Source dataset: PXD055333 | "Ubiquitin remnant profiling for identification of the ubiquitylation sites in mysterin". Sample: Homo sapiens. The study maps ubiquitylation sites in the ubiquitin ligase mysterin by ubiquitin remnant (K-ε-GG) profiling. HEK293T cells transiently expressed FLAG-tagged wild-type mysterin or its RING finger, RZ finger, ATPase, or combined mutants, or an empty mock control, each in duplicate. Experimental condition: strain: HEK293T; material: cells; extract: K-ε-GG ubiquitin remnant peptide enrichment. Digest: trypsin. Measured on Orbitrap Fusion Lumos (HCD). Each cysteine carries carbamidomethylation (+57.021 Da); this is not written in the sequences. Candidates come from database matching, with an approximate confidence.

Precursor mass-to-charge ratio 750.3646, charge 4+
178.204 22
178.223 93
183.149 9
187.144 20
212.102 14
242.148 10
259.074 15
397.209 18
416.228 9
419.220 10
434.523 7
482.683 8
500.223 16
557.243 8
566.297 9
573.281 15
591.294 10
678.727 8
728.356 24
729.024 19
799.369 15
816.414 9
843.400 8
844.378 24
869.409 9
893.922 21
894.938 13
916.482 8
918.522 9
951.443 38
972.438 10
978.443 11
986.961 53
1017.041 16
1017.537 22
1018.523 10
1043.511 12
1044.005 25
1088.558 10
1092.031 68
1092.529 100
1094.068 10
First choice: QM(+15.99)LQGK(+114.04)PLADTMRPDTLQDYFGQSK (0.90)
Modified residues: oxidation on M2 and a diglycine remnant of ubiquitin on K6; Molecular formula: C128H204N36O43S2; Calculated mass: 2997.4324 Da; Error: -1.0 ppm; Explained intensity: 60%; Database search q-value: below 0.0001; From protein: ATPase WRNIP1 (WRNIP1, Q96S55); Neutral mass: 2997.429 Da; Order taken from the database: Q1-K6, M12-L17, D19-Y20, G22-K25
Annotation:
212.102	b2-CH4SO
259.074	b2-NH3
397.209	PLAD internal
419.220	y4
500.223	b4-NH3
557.243	b5-NH3
566.297	y5
728.356	y19 3+
799.369	b6-NH3
816.414	b6
843.400	y14 2+
844.378	y7
893.922	y15 2+
951.443	y16 2+
972.438	y8
978.443	y17-NH3 2+
986.961	y17 2+
1043.511	y18 2+
1044.005	y18 2+ 13C
1092.031	y19 2+
1092.529	y19 2+ 13C